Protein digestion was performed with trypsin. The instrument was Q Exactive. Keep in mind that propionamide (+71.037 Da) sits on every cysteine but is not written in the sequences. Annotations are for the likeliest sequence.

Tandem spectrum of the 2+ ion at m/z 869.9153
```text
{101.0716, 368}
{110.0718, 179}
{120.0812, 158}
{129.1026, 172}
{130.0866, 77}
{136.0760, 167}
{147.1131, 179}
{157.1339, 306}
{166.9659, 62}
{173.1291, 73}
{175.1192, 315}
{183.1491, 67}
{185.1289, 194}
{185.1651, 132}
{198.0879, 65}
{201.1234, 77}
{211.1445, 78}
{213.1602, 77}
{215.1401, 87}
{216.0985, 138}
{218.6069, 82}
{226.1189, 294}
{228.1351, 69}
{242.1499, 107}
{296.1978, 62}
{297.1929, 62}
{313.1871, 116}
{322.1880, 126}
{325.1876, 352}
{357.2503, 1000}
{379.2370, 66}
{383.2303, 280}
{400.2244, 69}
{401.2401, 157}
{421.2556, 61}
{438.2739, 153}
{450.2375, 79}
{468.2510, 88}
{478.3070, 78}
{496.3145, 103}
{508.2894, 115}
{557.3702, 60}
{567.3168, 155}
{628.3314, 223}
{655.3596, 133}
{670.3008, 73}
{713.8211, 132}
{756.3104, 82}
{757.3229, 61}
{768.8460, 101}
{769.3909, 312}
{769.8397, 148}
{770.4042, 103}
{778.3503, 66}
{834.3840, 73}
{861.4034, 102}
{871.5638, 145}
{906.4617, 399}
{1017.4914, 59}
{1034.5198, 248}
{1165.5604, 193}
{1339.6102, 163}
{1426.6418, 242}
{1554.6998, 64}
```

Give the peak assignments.
y1 +R at 175.1192, y2 +F at 322.1880, y3 +V at 421.2556, y4 +S at 508.2894, y5 +F at 655.3596, y6 +N at 769.3909, y7 +H at 906.4617, y8 +Q at 1034.5198, y9 +M at 1165.5604, y10 +C at 1339.6102, y10^2 at 670.3008, y11 +S at 1426.6418, y11^2 at 713.8211, y12 +Q at 1554.6998, y13^2 +L at 834.3840, b2 +AL at 185.1289, b3 +Q at 313.1871, b4 +S at 400.2244, y8-17 at 1017.4914, y12-18^2 at 768.8460, a2 at 157.1339, precursor-17^2 at 861.4034, int QS-18 at 198.0879, int QS at 216.0985, int LQ at 242.1499, imm Q at 101.0716, imm H at 110.0718, imm F at 120.0812

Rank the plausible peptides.
ALQSCMQHNFSVFR
Estimated confidence: near certain
Could also be: none in contention

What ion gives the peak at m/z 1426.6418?
m/z 1426.6418: y11, the last 11 residues (SCMQHNFSVFR), charge 1+.

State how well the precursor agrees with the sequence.
From the calculated m/z, 869.9112, an error of +4.7 ppm follows.

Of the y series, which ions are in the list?
y1, y2, y3, y4, y5, y6, y7, y8, y9, y10, y11, y12 and y13.